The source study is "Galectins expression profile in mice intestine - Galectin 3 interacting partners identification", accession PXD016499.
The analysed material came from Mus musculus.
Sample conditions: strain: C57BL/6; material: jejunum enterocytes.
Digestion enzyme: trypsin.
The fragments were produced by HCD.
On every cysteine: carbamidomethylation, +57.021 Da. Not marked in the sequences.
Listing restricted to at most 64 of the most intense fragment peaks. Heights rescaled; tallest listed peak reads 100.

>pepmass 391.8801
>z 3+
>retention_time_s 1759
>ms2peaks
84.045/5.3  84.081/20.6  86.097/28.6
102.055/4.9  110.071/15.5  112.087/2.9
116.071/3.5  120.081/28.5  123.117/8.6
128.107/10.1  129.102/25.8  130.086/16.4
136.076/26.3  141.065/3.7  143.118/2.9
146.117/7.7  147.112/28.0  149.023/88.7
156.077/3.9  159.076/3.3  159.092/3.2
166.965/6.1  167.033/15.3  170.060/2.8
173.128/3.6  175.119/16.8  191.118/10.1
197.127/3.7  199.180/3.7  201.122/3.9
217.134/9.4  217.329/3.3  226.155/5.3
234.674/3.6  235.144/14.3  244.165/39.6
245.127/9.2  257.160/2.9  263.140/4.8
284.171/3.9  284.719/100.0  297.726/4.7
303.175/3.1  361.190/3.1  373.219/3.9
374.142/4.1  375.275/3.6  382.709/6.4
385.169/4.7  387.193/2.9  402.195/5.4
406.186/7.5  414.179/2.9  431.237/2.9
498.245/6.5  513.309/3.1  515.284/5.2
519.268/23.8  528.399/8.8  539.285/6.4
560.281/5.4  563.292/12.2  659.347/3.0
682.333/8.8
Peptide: KASDLVEFHK
Estimated probability: 0.99
Runners-up: none found
Modifications: none
Chemical formula: C53H84N14O16
Monoisotopic mass: 1172.6190 Da
Cleavages seen: 6 of 9
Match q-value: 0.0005
From protein: Ectonucleotide pyrophosphatase/phosphodiesterase family member 7 (Enpp7, Q3TIW9)
Protein positions: 252-261
Protein's organism: Mus musculus
Neutral mass: 1172.618 Da
Order taken from the database: K1-D4
Ions assigned: [(84.05, "Imm-E-H2O"), (84.08, "Imm-K-NH3"), (86.10, "Imm-L/I"), (102.06, "Imm-E"), (110.07, "Imm-H"), (120.08, "Imm-F"), (129.10, "y1-H2O"), (130.09, "y1-NH3"), (147.11, "y1"), (284.17, "y2"), (385.17, "b4-NH3"), (402.20, "b4"), (431.24, "y3"), (515.28, "b5"), (560.28, "y4"), (659.35, "y5")]